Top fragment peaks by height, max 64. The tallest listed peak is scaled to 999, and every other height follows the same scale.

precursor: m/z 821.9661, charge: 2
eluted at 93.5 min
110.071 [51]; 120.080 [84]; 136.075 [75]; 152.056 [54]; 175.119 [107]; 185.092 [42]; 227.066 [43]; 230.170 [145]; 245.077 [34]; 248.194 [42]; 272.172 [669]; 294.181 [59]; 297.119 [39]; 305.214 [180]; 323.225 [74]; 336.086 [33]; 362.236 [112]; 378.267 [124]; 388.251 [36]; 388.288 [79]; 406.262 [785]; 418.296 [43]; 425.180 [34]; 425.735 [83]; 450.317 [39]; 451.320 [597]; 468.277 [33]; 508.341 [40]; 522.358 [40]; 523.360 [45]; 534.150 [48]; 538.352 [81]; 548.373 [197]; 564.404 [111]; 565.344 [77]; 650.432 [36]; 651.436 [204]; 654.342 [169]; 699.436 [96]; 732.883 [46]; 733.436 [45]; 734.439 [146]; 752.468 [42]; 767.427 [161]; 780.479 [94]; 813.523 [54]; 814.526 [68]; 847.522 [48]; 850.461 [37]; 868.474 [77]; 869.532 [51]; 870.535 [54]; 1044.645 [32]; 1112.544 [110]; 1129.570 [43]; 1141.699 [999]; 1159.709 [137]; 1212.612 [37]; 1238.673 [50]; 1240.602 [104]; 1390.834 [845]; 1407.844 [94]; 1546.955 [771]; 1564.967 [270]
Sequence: [TMTpro]-TPPVLPAPLT[Phospho]PR
ID confidence: almost certain, 99%
Modified residues: a TMTpro tag on the N-terminus and phosphorylation on T10
Formula: C67[13C]7H125N16[15N]2O21P
Precursor error: -0.2 ppm
Intensity explained: 23%
Backbone bonds with an ion: 4 of 11
Source protein: Centrosomal protein of 170 kDa protein B (Cep170b, Q80U49)
Location: 520-531
Neutral mass: 1641.918 Da
Residues whose order the peaks leave open: P2-V4, L5-T10
Assignments: y1 at 175.119, y2 at 272.172, internal-PPV at 294.181, intact tag at 305.214, a1 at 378.267, b1 at 406.262, y5-H3PO4 at 565.344, b4 at 699.436, y7-H3PO4 at 733.436

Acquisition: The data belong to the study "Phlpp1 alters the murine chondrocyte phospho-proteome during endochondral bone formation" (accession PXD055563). The material is from Mus musculus. Proteolysis: trypsin. Acquired on Orbitrap Fusion Lumos.